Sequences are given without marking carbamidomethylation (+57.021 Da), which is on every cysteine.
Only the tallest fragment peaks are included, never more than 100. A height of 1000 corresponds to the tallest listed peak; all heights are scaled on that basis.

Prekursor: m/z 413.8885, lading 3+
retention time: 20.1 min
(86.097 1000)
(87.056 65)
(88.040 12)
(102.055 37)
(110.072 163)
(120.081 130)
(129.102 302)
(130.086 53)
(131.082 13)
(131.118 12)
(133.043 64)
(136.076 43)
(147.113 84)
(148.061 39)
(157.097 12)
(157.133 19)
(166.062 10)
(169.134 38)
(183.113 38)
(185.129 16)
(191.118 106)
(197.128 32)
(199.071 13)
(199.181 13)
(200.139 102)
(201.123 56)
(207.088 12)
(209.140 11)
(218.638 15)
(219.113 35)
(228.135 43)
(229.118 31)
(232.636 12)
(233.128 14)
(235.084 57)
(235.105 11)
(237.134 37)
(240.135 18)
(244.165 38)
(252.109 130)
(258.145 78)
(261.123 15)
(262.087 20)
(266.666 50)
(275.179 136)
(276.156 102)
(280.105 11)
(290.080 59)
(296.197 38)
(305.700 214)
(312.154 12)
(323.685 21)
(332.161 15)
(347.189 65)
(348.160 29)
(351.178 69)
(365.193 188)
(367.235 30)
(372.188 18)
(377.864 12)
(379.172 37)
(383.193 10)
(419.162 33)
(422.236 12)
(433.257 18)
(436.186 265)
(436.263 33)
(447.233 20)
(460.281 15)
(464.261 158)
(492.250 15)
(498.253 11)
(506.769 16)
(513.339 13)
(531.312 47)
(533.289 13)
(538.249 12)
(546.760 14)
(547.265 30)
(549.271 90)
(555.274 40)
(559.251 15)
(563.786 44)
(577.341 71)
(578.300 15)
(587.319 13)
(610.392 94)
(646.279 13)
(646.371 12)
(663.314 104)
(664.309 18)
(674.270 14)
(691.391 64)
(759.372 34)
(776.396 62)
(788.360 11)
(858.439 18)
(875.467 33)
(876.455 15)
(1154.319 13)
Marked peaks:
mz,ion
147.11,y1
276.16,y2
436.19,y3
549.27,y4
663.31,y5
332.16,y5++
776.40,y6
875.47,y7
506.77,y8++
563.79,y9++
228.14,b2
365.19,b3
464.26,b4
232.64,b4++
577.34,b5
691.39,b6
129.10,y1-H2O
130.09,y1-NH3
258.15,y2-H2O
419.16,y3-NH3
646.28,y5-NH3
759.37,y6-NH3
858.44,y7-NH3
498.25,y8-NH3++
555.27,y9-NH3++
447.23,b4-NH3
200.14,a2
209.14,internal-HV-CO
237.13,internal-HV
252.11,internal-NH
262.09,internal-CE-CO
290.08,internal-CE
351.18,internal-NHV
86.10,L/I immonium
87.06,N immonium
102.06,E immonium
110.07,H immonium
133.04,C(cam) immonium
Sequence: LNHVLNICEK, 99%
Modified residues: only the fixed ones
Elemental formula: C53H90N16O16S
Calculated mass: 1238.6441 Da
Mass error: -0.4 ppm
Explained intensity: 65%
Cleavages seen: 9 of 9
Source protein: N-alpha-acetyltransferase 50 (NAA50, Q9GZZ1)
Location: 93-102
Organism: Homo sapiens
Precursor neutral mass: 1238.644 Da
Residues the ladder does not order: none

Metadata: Taxonomy: Homo sapiens. Conditions of this sample: run type: fraction series; strain: Hep3B; material: cells; health: hepatocellular carcinoma; method: Q Exactive, data-dependent LC-MS/MS; fraction: fraction 8. Tandem mass spectra were obtained by HCD.